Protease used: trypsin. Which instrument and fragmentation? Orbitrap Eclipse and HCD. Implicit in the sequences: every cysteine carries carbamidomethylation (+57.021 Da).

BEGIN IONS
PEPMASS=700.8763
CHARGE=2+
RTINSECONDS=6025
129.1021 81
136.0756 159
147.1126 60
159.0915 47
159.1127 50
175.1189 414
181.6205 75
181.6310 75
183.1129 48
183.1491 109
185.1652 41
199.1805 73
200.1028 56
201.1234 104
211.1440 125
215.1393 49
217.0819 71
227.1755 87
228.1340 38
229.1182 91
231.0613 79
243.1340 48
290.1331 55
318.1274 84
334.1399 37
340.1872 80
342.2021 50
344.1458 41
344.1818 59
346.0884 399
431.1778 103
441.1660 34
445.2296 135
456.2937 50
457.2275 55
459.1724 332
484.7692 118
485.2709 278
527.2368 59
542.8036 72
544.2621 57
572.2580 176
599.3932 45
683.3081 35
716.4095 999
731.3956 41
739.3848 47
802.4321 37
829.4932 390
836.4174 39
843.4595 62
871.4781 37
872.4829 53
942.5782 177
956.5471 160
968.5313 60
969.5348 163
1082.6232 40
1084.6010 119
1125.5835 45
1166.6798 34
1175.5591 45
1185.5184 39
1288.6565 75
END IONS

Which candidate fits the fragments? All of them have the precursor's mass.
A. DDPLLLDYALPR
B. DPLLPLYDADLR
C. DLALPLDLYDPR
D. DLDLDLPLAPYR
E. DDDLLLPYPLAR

Answer E: DDDLLLPYPLAR. Number of matched b and y ions: 3 for A, 1 for B, 2 for C, 7 for D and 9 for E.

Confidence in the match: very high, 99%
Interpreted peaks: imm Y = 136.0756, y1 = 175.1189, internal LP-CO = 183.1491, internal LL-CO = 199.1805, internal DL-CO = 201.1234, internal LP = 211.1440, internal LL = 227.1755, internal DL = 229.1182, b2 = 231.0613, internal DLL = 342.2021, internal DDL = 344.1458, b3 = 346.0884, a4 = 431.1778, b4-H2O = 441.1660, y4 = 456.2937, internal DDLL = 457.2275, b4 = 459.1724, a5 = 544.2621, b5 = 572.2580, y6 = 716.4095, y7 = 829.4932, y8 = 942.5782